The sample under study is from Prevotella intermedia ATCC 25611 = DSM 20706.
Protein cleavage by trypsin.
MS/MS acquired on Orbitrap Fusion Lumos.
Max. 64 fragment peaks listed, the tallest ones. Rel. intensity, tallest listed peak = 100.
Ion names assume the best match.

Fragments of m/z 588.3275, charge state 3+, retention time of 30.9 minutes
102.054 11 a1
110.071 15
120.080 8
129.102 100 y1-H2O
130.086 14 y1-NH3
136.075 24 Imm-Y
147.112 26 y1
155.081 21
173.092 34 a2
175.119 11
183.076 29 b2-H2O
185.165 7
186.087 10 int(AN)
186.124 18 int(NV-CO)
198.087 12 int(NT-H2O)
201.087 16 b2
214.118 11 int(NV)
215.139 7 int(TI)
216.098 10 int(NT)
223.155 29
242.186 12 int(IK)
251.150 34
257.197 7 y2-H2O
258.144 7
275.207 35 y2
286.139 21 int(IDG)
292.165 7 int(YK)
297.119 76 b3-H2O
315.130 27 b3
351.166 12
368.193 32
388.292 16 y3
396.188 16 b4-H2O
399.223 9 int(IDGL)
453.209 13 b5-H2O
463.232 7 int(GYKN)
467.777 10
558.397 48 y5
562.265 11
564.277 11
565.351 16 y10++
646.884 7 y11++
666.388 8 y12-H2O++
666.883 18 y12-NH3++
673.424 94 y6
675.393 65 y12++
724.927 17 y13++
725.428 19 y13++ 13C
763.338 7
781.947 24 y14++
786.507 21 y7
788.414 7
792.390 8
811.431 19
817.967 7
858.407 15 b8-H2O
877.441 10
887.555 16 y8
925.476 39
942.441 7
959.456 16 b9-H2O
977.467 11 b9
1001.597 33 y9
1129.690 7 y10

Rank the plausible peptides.
EANVGYKNTIDGLIKK
Estimated probability: 99%
Lower-ranked matches: -

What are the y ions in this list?
y1, y2, y3, y5, y6, y7, y8, y9, y10, y11, y12, y13 and y14.

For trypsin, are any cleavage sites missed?
2: after K7 and K15.

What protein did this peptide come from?
Uridine phosphorylase (Q5XW14), residues 270 to 285 (not unique: other genes encoding it, 6).